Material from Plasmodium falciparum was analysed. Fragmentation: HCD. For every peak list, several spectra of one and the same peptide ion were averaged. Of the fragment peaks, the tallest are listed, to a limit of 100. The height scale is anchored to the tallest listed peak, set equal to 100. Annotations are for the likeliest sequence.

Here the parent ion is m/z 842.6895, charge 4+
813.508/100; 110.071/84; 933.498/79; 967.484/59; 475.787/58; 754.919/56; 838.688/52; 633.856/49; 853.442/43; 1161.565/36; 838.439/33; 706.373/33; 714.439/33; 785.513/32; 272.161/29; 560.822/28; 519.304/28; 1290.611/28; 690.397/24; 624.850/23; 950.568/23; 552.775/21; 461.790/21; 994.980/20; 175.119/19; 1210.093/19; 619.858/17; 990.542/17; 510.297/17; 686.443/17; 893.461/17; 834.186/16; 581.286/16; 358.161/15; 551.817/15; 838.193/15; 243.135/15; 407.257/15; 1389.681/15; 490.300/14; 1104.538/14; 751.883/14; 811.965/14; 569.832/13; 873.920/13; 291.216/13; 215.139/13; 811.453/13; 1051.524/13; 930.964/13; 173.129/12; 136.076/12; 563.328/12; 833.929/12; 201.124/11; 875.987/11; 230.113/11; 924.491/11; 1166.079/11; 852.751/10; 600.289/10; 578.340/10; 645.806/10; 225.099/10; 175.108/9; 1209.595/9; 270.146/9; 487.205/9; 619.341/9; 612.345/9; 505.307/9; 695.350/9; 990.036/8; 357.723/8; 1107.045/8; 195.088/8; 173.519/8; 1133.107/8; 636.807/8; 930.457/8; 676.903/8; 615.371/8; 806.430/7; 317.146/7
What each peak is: y1 +R (175.12), y4 +TLT (490.30), y5 +E (619.34), y6 +S (706.37), y7 +F (853.44), y8 +N (967.48), y9 +H (1104.54), y9++ (552.78), y10 +G (1161.57), y10++ (581.29), y11 +E (1290.61), y11++ (645.81), y12 +V (1389.68), y13++ +I (751.88), y15++ +ED (873.92), y16++ +I (930.46), y17++ +E (994.98), y18++ +I (1051.52), y20++ +TQ (1166.08), y21++ +S (1209.60), b4 (615.37), b5 +V (714.44), b5++ (357.72), b6 +V (813.51), b6++ (407.26), b7 +H (950.57), b7++ (475.79), b8++ +S (519.30), b9++ +T (569.83), b10++ +Q (633.86), b11++ +I (690.40), b12++ +E (754.92), b13++ +I (811.45), b14++ +E (875.99), b15++ +D (933.50), b16++ +I (990.04), y11-H2O++ (636.81), y19-NH3++ (1107.05), b8-H2O++ (510.30), b9-H2O++ (560.82), b10-H2O++ (624.85), b15-H2O++ (924.49), a5 (686.44), a6 (785.51), prec-H2O++++ (838.19), prec-NH3++++ (838.44), internal LS-CO (173.13), internal GH (195.09), internal LS (201.12), internal TL (215.14), internal HS (225.10), internal TQ (230.11), internal IE (243.14), internal STQ (317.15), internal IED (358.16), internal EIED (487.21), imm(H) (110.07), b13++ 13C (811.97), prec-NH3++++ 13C (838.69), y16++ 13C (930.96), b16++ 13C (990.54), y21++ 13C (1210.09)
Proposed peptide: [+144.1021]-RNLSVVHSTQIEIEDIVEGHNFSETLTR (secure)
Chemical formula: C142[13C]3H235N42[15N]O49; Theoretical neutral mass: 3366.7290 Da; Share of listed intensity explained: 84%; Bond coverage: 22 of 27